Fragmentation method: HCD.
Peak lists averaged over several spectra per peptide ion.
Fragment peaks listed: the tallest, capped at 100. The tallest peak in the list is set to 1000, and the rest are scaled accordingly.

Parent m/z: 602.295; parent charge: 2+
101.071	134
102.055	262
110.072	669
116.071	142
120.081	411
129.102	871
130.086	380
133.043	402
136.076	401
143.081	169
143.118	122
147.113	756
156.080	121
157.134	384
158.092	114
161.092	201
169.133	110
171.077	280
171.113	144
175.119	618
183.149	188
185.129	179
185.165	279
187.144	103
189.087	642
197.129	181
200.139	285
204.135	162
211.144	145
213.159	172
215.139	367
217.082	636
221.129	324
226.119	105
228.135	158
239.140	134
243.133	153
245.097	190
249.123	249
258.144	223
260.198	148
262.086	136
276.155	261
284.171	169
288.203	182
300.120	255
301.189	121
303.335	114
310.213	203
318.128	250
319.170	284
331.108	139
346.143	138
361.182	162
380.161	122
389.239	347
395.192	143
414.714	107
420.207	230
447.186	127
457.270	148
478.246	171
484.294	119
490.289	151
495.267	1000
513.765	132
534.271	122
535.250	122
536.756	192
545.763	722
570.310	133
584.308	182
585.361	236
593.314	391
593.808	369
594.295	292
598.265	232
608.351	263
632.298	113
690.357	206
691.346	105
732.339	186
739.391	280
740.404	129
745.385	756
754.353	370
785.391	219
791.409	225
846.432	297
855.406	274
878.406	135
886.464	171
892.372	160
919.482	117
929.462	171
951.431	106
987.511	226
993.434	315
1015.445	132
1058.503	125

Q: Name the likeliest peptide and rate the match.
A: SETFMIPNHK
ID confidence: 0.99

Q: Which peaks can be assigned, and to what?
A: 147.113 y_1+, 284.171 y_2+, 495.267 y_4+, 608.351 y_5+, 739.391 y_6+, 886.464 y_7+, 987.511 y_8+, 217.082 b_2+, 318.128 b_3+, 129.102 y_1-H2O+, 130.086 y_1-NH3+, 478.246 y_4-NH3+, 300.120 b_3-H2O+, 447.186 b_4-H2O+, 189.087 a_2+, 380.161 int. TFM, 102.055 imm E, 110.072 imm H, 120.081 imm F, 740.404 y_6+ M+1